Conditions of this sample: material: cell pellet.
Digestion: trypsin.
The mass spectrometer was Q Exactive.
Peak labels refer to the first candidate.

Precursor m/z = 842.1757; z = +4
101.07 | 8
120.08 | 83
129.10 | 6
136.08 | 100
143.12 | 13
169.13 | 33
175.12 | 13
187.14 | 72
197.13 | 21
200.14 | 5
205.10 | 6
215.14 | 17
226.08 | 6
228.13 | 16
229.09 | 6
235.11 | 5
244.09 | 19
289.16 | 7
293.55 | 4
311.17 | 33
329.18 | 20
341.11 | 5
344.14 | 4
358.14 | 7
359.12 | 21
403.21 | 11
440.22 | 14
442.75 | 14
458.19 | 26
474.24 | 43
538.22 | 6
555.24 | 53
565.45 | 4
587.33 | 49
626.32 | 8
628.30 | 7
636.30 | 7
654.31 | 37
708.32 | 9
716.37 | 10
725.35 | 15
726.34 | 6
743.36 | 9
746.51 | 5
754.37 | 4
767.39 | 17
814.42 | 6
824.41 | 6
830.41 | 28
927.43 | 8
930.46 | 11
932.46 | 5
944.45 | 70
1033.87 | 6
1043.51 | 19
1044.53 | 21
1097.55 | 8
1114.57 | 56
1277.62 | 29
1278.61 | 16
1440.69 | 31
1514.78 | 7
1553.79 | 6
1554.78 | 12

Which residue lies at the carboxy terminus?
R = arginine.

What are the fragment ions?
175.12  y1
289.16  y2
403.21  y3
474.24  y4
587.33  y5
716.37  y6
830.41  y7
944.45  y8
1043.51  y9
1114.57  y10
1277.62  y11
1440.69  y12
1553.79  y13
215.14  b2
329.18  b3
743.36  b7
927.43  y8-NH3
197.13  b2-H2O
311.17  b3-H2O
654.31  b6-H2O
725.35  b7-H2O
726.34  b7-NH3
824.41  b8-H2O
187.14  a2
200.14  IN-CO internal
205.10  FG internal
226.08  NE-H2O internal
228.13  IN internal
229.09  NN internal
235.11  YA internal
244.09  NE internal
341.11  NED-H2O internal
344.14  LDD internal
358.14  NNE internal
359.12  NED internal
440.22  IYY internal
458.19  NLDD internal
555.24  PVNED internal
120.08  imm F
136.08  imm Y

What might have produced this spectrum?
TINLDDAVFGLPVNEDVIYYAVNNELANNR
Confidence in the match: very strong

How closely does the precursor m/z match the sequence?
theoretical_mz=842.1717; error=+4.8 ppm.

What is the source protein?
Large ribosomal subunit protein uL4 (rplD, A0A0B7H216, Treponema phagedenis), residues 15 to 44.

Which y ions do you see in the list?
y1, y2, y3, y4, y5, y6, y7, y8, y9, y10, y11, y12 and y13.